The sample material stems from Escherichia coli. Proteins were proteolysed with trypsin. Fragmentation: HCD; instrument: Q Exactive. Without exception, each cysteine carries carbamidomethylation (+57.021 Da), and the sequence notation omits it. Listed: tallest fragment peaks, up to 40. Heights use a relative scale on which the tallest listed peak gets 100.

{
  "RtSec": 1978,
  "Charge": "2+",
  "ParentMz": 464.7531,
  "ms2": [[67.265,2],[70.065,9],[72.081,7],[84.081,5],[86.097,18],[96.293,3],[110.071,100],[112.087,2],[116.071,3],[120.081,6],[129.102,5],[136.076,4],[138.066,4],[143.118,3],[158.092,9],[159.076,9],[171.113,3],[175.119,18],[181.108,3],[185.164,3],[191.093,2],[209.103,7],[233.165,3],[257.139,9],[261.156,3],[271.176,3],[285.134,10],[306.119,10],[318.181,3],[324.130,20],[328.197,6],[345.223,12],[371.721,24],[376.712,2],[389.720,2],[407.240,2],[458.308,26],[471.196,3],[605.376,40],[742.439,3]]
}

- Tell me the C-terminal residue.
  R, arginine.

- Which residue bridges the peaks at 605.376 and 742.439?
  Peak-to-peak difference 137.063; matches histidine (H), residue mass 137.059.

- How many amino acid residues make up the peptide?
  It has 8 residues.

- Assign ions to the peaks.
  110.071: H immonium
605.376: y5
458.308: y4
371.721: y6(2+)
324.130: b3
175.119: y1
86.097: L/I immonium
345.223: y3
285.134: HF internal
306.119: b3-H2O
257.139: HF-CO internal
159.076: a2
158.092: y1-NH3
209.103: AH internal
120.081: F immonium
328.197: y3-NH3
318.181: FIG internal
143.118: IG-CO internal
271.176: y2-NH3
171.113: IG internal
471.196: b4
742.439: y6
181.108: AH-CO internal
112.087: R-NH3 immonium
407.240: y7(2+)

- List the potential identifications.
  1. DAHFIGLR, probability 0.99

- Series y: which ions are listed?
  y1, y3, y4, y5, y6 and y7.

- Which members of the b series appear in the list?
  b3 and b4.

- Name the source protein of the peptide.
  D-3-phosphoglycerate dehydrogenase (serA, P0A9T2), residues 53 to 60.

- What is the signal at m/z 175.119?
  m/z 175.119 corresponds to y1, i.e. the last residue (R), charge 1+.